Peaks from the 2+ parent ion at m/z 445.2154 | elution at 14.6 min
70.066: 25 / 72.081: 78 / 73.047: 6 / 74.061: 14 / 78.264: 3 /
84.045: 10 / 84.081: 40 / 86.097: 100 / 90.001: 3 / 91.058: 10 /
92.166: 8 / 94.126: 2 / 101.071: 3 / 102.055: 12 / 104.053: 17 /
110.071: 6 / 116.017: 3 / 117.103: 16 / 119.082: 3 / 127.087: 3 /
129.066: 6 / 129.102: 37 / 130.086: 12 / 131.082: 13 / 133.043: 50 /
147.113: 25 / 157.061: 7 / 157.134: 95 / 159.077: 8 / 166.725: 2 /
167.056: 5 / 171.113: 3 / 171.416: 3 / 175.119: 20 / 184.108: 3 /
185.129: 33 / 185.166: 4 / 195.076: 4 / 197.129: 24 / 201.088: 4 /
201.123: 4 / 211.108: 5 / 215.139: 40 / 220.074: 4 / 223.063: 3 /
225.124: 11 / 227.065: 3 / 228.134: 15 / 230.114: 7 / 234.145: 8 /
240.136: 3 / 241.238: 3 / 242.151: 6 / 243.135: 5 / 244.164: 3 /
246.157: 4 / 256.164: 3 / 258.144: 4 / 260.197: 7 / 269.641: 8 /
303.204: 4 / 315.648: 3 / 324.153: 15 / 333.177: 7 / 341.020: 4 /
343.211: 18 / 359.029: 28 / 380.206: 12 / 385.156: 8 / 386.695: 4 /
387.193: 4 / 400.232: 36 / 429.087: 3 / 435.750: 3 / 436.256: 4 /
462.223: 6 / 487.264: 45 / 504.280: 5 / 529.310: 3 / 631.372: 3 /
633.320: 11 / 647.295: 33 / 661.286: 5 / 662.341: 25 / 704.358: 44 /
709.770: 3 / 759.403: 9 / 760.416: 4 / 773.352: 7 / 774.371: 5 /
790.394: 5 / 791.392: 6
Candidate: ELC[Carbamidomethyl]SGPAR
ID confidence: confident, 99%
Elemental formula: C35H60N12O13S | Theoretical neutral mass: 888.4124 Da | Precursor mass error: +4.4 ppm | Share of listed intensity explained: 35% | Backbone bonds with an ion: 6 of 7 | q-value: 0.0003 | Organism: Mus musculus | Observed mass: 888.416 Da | Order taken from the database: E1-L2
Annotation: y1 at 175.119; y2 at 246.157; y3 at 343.211; y4 at 400.232; y5 at 487.264; y6 at 647.295; y6^2 at 324.153; b2 at 243.135; b2-H2O at 225.124; b3-H2O at 385.156; a1 at 102.055; a2 at 215.139; imm P at 70.066; imm E-H2O at 84.045; imm L/I at 86.097; imm C(cam) at 133.043
Probably co-isolated: ALAENSGVK [z=2] - y1 at 147.113; b2 at 185.129; b3 at 256.164; y3 at 303.204; y5 at 504.280; y6 at 633.320; y7 at 704.358

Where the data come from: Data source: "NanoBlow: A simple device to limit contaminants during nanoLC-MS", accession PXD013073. The material is from Mus musculus. Experimental condition: material: brain tryptic digest; dose: 100 ng peptide injected. The peptides come from proteins digested with trypsin. Setup: Q Exactive, HCD.